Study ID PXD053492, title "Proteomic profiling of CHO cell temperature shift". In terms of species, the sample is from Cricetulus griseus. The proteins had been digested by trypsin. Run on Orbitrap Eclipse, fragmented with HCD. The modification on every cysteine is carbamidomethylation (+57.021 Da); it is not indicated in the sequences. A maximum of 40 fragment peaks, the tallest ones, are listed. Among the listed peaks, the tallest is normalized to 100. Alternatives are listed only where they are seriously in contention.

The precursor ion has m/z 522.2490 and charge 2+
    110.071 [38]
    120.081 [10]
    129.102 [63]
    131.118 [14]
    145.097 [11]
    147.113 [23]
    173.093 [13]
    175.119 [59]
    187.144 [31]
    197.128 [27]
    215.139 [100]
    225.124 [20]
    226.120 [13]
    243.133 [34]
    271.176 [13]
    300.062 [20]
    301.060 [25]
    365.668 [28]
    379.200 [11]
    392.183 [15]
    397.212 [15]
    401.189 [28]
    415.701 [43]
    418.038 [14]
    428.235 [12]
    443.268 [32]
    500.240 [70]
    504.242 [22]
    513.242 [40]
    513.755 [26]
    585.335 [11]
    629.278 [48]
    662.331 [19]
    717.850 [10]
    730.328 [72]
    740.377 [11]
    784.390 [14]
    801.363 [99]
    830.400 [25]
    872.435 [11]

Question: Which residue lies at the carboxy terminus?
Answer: The residue is arginine (R).

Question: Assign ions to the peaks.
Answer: 175.119 y1 +R; 500.240 y4 +GMH; 629.278 y5 +E; 730.328 y6 +T; 365.668 y6++; 801.363 y7 +A; 401.189 y7++; 243.133 b2 +EL; 392.183 y7-H2O++; 225.124 b2-H2O; 397.212 b4-H2O; 215.139 a2; 513.242 precursor-H2O++; 145.097 AT-CO internal; 173.093 AT internal; 110.071 immonium H

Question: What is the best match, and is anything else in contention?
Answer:
1. ELATEGMHR (0.99)

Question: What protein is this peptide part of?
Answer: Leucine--tRNA ligase, cytoplasmic (Lars1, A0A9J7JD54), residues 839 to 847; the same sequence is also encoded elsewhere (other genes: 2).

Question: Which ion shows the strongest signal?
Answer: Ion: a2. m/z: 215.139. Corresponds to the first 2 residues (EL), charge 1+, minus CO.

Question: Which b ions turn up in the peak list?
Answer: b2.